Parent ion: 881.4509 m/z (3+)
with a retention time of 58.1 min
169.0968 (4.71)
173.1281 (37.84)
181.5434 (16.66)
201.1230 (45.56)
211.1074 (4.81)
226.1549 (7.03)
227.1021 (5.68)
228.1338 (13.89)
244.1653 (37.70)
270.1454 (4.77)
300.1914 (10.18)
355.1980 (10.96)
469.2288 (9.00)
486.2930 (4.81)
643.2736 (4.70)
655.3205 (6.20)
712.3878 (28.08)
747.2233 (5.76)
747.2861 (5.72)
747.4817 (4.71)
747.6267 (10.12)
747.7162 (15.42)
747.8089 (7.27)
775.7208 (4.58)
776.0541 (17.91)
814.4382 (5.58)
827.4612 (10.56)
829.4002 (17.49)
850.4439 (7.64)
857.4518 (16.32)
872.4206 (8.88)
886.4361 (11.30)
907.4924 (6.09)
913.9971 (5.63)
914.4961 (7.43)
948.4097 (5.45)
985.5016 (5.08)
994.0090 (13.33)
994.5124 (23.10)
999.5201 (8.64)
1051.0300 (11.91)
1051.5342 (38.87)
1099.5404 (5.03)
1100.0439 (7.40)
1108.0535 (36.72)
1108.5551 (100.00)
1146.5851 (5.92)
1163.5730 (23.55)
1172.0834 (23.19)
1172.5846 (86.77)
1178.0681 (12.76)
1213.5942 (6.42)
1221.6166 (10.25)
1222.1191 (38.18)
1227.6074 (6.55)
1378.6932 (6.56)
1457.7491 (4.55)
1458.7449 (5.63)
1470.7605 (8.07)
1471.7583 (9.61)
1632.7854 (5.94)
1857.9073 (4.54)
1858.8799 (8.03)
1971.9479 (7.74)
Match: SLVQNNC[+57.0215]LSRPNIFLC[+71.0371]PEIEPK
ID confidence: moderate
Other candidates: nothing close
Neutral mass: 2641.331 Da
Peak assignments: 244.17 -> y2 +PK, 486.29 -> y4 +IE, 712.39 -> y6 +PE, 886.44 -> y7 +C[+71.0371], 999.52 -> y8 +L, 1146.59 -> y9 +F, 1470.76 -> y12 +PNI, 857.45 -> y14++ +SR, 914.00 -> y15++ +L, 994.01 -> y16++ +C[+57.0215], 1051.03 -> y17++ +N, 1108.05 -> y18++ +N, 1172.08 -> y19++ +Q, 1221.62 -> y20++ +V, 201.12 -> b2 +SL, 300.19 -> b3 +V, 1172.58 -> b10, 226.15 -> y2-H2O, 355.20 -> y3-H2O, 985.50 -> y16-NH3++, 1099.54 -> y18-NH3++, 1163.57 -> y19-NH3++, 173.13 -> a2, 227.10 -> int PE, 228.13 -> int VQ, 469.23 -> int PEIE, 914.50 -> y15++ iso1, 994.51 -> y16++ iso1, 1100.04 -> y18-NH3++ iso1, 1471.76 -> y12 iso1

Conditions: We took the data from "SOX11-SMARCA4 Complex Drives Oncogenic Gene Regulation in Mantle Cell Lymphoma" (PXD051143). The sample comes from Homo sapiens. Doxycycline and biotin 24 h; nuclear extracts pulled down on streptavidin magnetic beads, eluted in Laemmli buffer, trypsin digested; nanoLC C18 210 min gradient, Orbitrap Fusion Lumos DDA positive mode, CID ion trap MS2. Recorded for this sample: strain: JVM2; material: nuclear protein extract; genotype: BioID2-SOX11 fusion; treatment: doxycycline 0.1 ug/mL and biotin 50 uM; time: 24 h; extract: streptavidin pull-down of biotinylated proteins. The proteins underwent trypsin digestion. The spectra come from Orbitrap Fusion Lumos, and fragmentation was by HCD.